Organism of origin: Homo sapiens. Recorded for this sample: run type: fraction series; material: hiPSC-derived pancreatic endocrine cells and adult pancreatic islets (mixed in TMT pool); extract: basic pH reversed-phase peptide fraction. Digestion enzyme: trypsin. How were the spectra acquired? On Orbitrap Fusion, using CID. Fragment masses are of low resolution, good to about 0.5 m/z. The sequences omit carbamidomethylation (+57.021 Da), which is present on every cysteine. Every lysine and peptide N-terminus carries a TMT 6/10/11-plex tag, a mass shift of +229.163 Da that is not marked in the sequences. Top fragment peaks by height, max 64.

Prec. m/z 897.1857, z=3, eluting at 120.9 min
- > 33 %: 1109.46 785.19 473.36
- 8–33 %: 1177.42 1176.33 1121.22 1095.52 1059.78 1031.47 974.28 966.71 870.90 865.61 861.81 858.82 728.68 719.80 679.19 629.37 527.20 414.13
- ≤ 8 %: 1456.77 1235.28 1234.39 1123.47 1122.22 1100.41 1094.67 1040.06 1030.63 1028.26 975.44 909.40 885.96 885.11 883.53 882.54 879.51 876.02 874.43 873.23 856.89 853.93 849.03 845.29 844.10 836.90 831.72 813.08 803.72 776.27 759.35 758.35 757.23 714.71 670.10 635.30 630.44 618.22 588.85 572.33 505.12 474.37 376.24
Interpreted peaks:
ion	m/z
y1	376.24
y2	473.36
y3	572.33
y4	629.37
y5	758.35
y6	873.23
y7	974.28
y8	1121.22
y9	1234.39
b3	757.23
b9++	635.30
b10++	679.19
b11++	728.68
b12++	785.19
b13++	858.82
b16++	1031.47
b17++	1059.78
b18++	1109.46
b11-NH3++ or b11-H2O++	719.80
b15++ or y17++	966.71
y2 iso1	474.37
y4 iso1	630.44
y5 iso1	759.35
y6 iso1	874.43
y7 iso1	975.44
y8 iso1	1122.22
y9 iso1	1235.28
Proposed sequence: KVASPSPSGSVLFTDEGVPK, probability 99%
PTMs: only the fixed ones
Calculated mass: 2688.5307 Da
Mass error: +1.7 ppm
Explained intensity: 66%
Protein match: Isoform 2 of NADH dehydrogenase [ubiquinone] flavoprotein 3, mitochondrial (NDUFV3, P56181-2)
Precursor neutral mass: 2688.535 Da
Stretches of unproven order: K1-A3, S4-G9